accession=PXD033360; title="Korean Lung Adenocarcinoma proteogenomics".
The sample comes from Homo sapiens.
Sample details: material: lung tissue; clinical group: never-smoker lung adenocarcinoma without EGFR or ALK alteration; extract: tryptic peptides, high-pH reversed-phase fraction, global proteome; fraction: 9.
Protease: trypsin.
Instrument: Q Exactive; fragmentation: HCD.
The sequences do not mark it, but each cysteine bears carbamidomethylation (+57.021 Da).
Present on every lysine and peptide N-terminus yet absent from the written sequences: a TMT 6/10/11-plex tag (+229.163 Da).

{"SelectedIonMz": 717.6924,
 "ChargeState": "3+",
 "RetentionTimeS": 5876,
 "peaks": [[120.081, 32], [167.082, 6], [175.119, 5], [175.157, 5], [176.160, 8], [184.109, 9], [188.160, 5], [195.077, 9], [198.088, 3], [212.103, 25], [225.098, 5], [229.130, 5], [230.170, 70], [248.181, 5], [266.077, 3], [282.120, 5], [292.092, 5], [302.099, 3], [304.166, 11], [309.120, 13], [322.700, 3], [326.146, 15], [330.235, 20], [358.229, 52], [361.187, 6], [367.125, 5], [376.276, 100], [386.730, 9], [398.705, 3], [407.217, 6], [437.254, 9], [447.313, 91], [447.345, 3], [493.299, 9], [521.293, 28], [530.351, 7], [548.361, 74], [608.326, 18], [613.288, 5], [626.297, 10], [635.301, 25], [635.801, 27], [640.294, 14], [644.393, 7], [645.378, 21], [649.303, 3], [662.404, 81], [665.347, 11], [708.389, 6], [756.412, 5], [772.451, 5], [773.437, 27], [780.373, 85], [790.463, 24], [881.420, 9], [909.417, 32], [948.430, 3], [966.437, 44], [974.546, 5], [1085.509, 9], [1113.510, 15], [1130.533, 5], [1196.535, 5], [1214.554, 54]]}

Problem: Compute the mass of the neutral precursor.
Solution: That works out to 2150.055 Da: (m/z − 1.00728) × 3.

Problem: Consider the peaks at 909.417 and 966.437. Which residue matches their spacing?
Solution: The residue mass of glycine (G) is 57.021, which matches the gap of 57.020.

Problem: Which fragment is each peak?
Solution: 376.28 [y1], 447.31 [y2], 548.36 [y3], 662.40 [y4], 790.46 [y5], 358.23 [b1], 521.29 [b2], 608.33 [b3], 665.35 [b4], 780.37 [b5], 909.42 [b6], 966.44 [b7], 1113.51 [b8], 530.35 [y3-H2O], 644.39 [y4-H2O], 645.38 [y4-NH3], 322.70 [y4-H2O++], 772.45 [y5-H2O], 773.44 [y5-NH3], 386.73 [y5-H2O++], 437.25 [y6-H2O++], 974.55 [y7-CH4SO], 948.43 [b7-H2O], 1196.54 [b9-CH4SO], 330.24 [a1], 493.30 [a2], 881.42 [a6], 1085.51 [a8], 302.10 [GDE internal], 120.08 [imm F], 230.17 [intact tag]

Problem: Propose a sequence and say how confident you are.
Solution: QYSGDEGFM[+15.9949]TQNTAK (probable)

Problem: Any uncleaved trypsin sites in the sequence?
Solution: There are none.

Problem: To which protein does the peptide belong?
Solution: Unconventional myosin-Vb (MYO5B, Q9ULV0), residues 1562 to 1576.

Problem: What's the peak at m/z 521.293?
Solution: The annotation at m/z 521.293 is b2, which stands for the first 2 residues (QY), charge 1+.